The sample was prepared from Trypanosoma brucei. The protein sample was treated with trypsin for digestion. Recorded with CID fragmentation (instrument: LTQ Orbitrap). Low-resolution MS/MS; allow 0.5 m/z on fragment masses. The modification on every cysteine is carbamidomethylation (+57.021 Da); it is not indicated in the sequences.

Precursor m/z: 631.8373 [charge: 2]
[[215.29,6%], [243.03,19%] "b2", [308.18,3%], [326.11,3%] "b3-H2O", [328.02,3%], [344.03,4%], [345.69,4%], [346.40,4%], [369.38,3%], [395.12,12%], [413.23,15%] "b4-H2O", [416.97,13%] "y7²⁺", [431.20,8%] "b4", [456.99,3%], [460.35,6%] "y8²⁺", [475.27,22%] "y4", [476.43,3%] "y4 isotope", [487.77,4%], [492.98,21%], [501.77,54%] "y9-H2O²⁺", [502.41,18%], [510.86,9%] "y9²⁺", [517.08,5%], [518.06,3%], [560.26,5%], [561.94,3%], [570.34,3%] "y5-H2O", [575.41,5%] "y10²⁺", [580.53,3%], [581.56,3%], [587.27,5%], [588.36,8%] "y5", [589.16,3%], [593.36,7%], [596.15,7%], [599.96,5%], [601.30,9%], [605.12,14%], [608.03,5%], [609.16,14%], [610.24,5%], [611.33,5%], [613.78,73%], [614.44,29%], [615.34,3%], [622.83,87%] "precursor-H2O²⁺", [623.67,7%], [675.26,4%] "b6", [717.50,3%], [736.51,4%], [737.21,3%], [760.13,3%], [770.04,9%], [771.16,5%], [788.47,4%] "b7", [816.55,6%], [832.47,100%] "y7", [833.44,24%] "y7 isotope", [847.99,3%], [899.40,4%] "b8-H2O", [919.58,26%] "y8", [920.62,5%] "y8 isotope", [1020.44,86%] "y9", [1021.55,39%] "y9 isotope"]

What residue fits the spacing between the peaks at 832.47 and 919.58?
Difference 87.11, in line with serine (S) (residue mass 87.03).

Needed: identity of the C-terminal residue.
K, lysine.

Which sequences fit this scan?
LETSPFIEQAK, very high

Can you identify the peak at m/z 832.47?
m/z 832.47 represents y7, namely the last 7 residues (PFIEQAK), charge 1+.